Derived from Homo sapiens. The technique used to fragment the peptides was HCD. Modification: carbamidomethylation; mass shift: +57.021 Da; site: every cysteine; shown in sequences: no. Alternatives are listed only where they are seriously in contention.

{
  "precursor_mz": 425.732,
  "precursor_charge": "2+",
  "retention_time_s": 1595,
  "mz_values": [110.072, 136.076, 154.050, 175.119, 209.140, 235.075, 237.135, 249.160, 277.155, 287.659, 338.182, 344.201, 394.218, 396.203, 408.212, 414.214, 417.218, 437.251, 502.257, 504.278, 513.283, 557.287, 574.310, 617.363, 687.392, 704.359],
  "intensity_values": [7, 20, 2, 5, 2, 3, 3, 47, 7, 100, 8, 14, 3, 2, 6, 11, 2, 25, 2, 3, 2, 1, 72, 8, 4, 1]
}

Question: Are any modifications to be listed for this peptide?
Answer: The answer is no.

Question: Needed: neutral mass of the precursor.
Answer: The neutral mass is 849.449 Da, from (m/z − 1.00728) × 2.

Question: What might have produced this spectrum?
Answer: YIHVYR (confidence 98%)

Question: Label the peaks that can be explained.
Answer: imm H at 110.072, imm Y at 136.076, y1+ at 175.119, int(HV-CO) at 209.140, int(HV) at 237.135, a2+ at 249.160, b2+ at 277.155, y4++ at 287.659, y2+ at 338.182, y5++ at 344.201, b3-H2O+ at 396.203, b3+ at 414.214, precursor-NH3++ at 417.218, y3+ at 437.251, b4+ at 513.283, y4-NH3+ at 557.287, y4+ at 574.310, y5+ at 687.392

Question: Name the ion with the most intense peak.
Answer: m/z 287.659 corresponds to y4++, i.e. the last 4 residues (HVYR), charge 2+.